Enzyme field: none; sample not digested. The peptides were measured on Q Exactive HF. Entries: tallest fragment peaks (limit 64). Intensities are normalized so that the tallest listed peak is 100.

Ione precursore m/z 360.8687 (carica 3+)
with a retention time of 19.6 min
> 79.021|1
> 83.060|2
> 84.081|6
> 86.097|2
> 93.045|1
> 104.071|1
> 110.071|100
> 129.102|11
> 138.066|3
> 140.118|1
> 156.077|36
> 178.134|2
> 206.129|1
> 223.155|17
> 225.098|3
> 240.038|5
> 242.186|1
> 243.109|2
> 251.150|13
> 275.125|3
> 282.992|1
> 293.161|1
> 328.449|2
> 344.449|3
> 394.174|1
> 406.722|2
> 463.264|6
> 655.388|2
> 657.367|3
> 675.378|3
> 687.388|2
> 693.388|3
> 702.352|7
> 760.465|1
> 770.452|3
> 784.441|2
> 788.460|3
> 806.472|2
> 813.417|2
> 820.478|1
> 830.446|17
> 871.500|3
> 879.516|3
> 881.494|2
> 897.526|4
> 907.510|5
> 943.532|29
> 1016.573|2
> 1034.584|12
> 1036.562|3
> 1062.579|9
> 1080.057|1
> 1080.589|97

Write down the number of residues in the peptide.
Number of residues: 9.

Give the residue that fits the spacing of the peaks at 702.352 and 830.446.
Gap of 128.094 observed, consistent with residue mass 128.095 for lysine (K).

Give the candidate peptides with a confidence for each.
HLKTRTTSH
Probability: 99%
Other possibilities: none in contention

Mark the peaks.
y1 = 156.077; y2 = 243.109; y6 = 702.352; y7 = 830.446; y8 = 943.532; b2 = 251.150; b8++ = 463.264; y1-H2O = 138.066; y2-H2O = 225.098; y7-NH3 = 813.417; y7-H2O++ = 406.722; b7-H2O = 820.478; b8-H2O = 907.510; a2 = 223.155; precursor = 1080.589; int. LK = 242.186; immonium K-NH3 = 84.081; immonium L/I = 86.097; immonium H = 110.071